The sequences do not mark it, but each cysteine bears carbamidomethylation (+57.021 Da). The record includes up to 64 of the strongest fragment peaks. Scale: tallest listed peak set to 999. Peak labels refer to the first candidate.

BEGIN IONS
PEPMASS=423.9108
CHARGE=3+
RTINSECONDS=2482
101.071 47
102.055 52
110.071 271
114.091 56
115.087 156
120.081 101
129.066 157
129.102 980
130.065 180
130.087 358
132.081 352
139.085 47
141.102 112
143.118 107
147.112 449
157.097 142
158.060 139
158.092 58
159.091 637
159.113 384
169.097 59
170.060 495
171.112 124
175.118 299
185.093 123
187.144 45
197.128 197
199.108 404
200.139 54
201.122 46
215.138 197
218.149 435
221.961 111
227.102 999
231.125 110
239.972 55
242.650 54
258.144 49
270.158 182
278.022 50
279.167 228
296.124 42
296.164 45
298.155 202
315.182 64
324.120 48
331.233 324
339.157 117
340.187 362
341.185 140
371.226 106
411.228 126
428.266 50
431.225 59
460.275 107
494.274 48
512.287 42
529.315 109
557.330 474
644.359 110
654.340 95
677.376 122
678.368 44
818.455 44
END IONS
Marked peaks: 102.055 (immonium E), 129.102 (y1-H2O+), 130.087 (y1-NH3+), 147.112 (y1+), 158.092 (b2++), 159.091 (immonium W), 200.139 (y2-H2O+), 201.122 (y2-NH3+), 218.149 (y2+), 270.158 (y5-H2O++), 279.167 (y5++), 298.155 (b2-NH3+), 315.182 (b2+), 331.233 (y3+), 340.187 (int. PEI), 428.266 (b3+), 460.275 (y4+), 512.287 (b4-NH3+), 529.315 (b4+), 557.330 (y5+), 644.359 (y6+)
Top candidate: WKITPSPEIAK - almost certain
Calculated mass: 1268.7129 Da
Matched intensity: 44%
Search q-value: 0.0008
Residues whose order the peaks leave open: W1-K2

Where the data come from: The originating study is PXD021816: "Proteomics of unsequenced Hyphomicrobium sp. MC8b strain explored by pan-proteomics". The sample comes from Hyphomicrobium sp. MC8b. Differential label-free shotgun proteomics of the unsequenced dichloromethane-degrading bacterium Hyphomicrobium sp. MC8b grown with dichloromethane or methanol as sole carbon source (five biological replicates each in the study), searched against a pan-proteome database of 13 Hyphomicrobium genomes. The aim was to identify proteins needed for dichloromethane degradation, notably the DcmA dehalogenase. Sample details: strain: MC8b; material: cells; medium: mineral minimal medium; time: exponential phase; genome: PRJEB40967. Digest: trypsin. The instrument was Q Exactive HF.